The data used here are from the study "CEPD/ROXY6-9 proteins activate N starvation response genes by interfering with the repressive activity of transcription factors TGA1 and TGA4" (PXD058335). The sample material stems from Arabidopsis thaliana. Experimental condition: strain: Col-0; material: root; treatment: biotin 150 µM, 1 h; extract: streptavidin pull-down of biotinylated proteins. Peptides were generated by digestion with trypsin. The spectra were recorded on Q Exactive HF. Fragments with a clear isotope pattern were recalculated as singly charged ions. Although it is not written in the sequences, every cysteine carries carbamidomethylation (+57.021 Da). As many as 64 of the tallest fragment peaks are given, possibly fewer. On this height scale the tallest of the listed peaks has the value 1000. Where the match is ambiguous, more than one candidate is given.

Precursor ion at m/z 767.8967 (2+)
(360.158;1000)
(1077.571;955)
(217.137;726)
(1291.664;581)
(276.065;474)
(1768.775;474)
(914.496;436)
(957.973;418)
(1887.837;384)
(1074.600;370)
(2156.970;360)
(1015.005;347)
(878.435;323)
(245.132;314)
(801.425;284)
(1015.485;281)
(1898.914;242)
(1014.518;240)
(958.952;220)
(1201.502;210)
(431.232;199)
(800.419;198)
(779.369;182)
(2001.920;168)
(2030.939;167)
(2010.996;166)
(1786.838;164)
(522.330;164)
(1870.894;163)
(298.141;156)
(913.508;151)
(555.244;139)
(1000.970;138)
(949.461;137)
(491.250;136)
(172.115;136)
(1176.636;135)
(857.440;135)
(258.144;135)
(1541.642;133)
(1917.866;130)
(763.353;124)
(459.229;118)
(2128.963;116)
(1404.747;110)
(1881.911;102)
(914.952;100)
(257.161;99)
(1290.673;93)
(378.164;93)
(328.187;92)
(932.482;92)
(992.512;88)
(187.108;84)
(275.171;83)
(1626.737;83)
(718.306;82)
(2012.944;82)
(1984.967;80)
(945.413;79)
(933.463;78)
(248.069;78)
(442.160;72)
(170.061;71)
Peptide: MLDVYIYDYLVK
Match probability: 0.99
Formula: C74H111N13O20S | Matched intensity: 21% | Precursor neutral mass: 1533.779 Da
What each peak is: 522.330: y4, 800.419: y6, 913.508: y7, 1290.673: y10, 245.132: b2, 360.158: b3, 459.229: b4, 217.137: a2, 431.232: a4